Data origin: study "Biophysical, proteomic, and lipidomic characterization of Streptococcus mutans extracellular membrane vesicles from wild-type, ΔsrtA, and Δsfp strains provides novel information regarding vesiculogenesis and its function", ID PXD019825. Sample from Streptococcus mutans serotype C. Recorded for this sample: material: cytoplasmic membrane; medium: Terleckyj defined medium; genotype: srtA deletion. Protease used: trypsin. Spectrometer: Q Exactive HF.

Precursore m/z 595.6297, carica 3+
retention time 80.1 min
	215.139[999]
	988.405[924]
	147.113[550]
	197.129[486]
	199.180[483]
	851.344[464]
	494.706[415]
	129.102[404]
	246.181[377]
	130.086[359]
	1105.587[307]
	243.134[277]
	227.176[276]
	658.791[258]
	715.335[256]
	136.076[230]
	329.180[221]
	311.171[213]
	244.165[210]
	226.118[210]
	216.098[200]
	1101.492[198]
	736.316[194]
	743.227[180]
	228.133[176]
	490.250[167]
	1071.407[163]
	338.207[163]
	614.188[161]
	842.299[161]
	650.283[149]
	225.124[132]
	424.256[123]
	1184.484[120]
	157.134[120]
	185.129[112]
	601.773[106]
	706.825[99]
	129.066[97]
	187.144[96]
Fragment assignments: 147.113: y1 +K; 246.181: y2 +V; 490.250: y4 +DE; 736.316: y6 +MD; 851.344: y7 +D; 988.405: y8 +H; 494.706: y8(2+); 1101.492: y9 +I; 601.773: y10(2+) +T; 658.791: y11(2+) +N; 715.335: y12(2+) +L; 243.134: b2 +EL; 129.102: y1-18; 130.086: y1-17; 650.283: y11-17(2+); 706.825: y12-17(2+); 225.124: b2-18; 338.207: b3-18; 215.139: a2; 199.180: LL-28 internal; 216.098: NT internal; 227.176: LL internal; 228.133: LN internal; 311.171: LNT-18 internal; 329.180: LNT internal
Proposed sequence: ELLLNTIHDMDDEVK [99%]
Modifications: none
Elemental formula: C76H125N19O28S
Calculated mass: 1783.8662 Da
Mass error: +0.6 ppm
Explained intensity: 74%
Bond coverage: 11 of 14
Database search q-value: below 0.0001
Protein match: Chromosome partition protein Smc (smc, A0AAX1K2Y6)
Location: 1010-1024
Species: Streptococcus mutans
Measured neutral mass: 1783.867 Da